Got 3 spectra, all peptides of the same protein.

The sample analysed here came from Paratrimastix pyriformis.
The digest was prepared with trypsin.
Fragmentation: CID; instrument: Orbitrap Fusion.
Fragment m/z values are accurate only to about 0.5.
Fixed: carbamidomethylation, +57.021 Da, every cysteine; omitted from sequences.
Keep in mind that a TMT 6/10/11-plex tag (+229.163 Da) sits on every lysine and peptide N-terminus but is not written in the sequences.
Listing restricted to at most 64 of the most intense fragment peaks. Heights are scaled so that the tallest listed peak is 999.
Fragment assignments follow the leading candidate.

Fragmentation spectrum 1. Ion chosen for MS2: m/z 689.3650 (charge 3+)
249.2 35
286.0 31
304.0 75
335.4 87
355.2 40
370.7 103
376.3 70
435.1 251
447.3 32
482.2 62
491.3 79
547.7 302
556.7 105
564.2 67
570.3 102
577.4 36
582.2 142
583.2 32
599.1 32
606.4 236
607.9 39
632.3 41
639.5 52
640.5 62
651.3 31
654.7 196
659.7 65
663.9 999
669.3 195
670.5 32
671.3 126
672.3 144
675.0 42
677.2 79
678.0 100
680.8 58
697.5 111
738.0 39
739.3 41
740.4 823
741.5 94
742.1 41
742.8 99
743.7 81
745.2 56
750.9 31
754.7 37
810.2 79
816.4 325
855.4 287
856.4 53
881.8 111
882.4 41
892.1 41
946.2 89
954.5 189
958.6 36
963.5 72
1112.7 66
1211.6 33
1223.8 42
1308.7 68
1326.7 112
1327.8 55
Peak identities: 663.9 -> y11++, 740.4 -> b5+, 816.4 -> b13++, 547.7 -> b9-H2O++, 855.4 -> y6+, 435.1 -> y3+, 606.4 -> b10++ or y10-H2O++, 654.7 -> y11-H2O++, 669.3 -> b4+, 954.5 -> y7+, 582.2 -> y4+, 1326.7 -> y11+, 881.8 -> b14++, 556.7 -> b9++, 570.3 -> b3+, 742.8 -> b12++, 741.5 -> b5+ isotope, 946.2 -> b15++, 335.4 -> b4++, 491.3 -> b8++, 304.0 -> y2+, 963.5 -> b8-H2O+, 564.2 -> y4-H2O+, 1112.7 -> b9+, 482.2 -> b8-H2O++, 1327.8 -> y11+ isotope, 856.4 -> y6+ isotope, 670.5 -> b4+ isotope, 583.2 -> y4+ isotope
Candidate sequences: {"LLNVAPGSMVCLFMER": 0.99}

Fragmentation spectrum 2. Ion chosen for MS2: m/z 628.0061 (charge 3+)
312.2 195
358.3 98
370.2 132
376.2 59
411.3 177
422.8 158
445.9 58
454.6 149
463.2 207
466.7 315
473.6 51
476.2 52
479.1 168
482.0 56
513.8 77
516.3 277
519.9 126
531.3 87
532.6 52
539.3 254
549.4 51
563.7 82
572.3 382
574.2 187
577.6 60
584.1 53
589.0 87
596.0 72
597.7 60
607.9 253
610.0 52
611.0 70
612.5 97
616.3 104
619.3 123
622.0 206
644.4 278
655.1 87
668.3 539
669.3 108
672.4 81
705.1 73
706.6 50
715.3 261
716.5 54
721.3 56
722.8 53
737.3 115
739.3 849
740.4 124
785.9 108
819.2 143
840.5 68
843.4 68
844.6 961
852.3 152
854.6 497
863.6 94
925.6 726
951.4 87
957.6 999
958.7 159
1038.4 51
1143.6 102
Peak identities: 957.6 -> b7+, 844.6 -> b6+, 739.3 -> y6+, 925.6 -> y7+, 668.3 -> y5+, 854.6 -> b13++, 572.3 -> b8++, 644.4 -> b4+, 715.3 -> b5+, 539.3 -> y4+, 607.9 -> b9++, 463.2 -> y7++, 622.0 -> prec-H2O+++, 312.2 -> y2+, 411.3 -> y3+, 479.1 -> b7++ or y12-H2O+++, 958.7 -> b7+ isotope, 370.2 -> y6++, 519.9 -> y8++, 740.4 -> y6+ isotope, 785.9 -> b12++, 669.3 -> y5+ isotope, 1143.6 -> b8+, 531.3 -> b3+, 672.4 -> b10++, 611.0 -> y10-H2O++, 721.3 -> y6-H2O+, 716.5 -> b5+ isotope, 1038.4 -> y8+
Candidate sequences: {"EATLAELWAEQVHR": 0.99}

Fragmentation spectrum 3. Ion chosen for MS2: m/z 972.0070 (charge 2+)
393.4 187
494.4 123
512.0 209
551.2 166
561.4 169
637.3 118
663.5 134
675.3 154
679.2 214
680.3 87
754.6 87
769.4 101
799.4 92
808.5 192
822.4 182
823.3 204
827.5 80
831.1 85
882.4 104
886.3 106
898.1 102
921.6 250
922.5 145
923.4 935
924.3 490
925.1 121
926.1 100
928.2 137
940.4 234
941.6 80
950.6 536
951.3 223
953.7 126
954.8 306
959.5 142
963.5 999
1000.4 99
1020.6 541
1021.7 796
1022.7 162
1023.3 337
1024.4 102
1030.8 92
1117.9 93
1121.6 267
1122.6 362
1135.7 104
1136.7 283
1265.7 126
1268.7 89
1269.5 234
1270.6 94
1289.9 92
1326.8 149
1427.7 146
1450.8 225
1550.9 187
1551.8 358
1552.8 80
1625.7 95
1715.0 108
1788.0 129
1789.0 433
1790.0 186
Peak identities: 963.5 -> prec-H2O++, 923.4 -> b6+, 1020.6 -> y10+, 924.3 -> b6+ isotope, 1121.6 -> b8+, 921.6 -> y9+, 808.5 -> b5+, 1550.9 -> y15+, 393.4 -> b1+, 822.4 -> y8+, 551.2 -> b3+, 922.5 -> y9+ isotope, 494.4 -> b2+, 1135.7 -> y11+, 1268.7 -> b9+
Candidate sequences: {"YTGQEDVVFGTVVSGR": 0.99}

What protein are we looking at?
Linear gramicidin synthase subunit C (PAPYR_2616, A0ABQ8UQN4).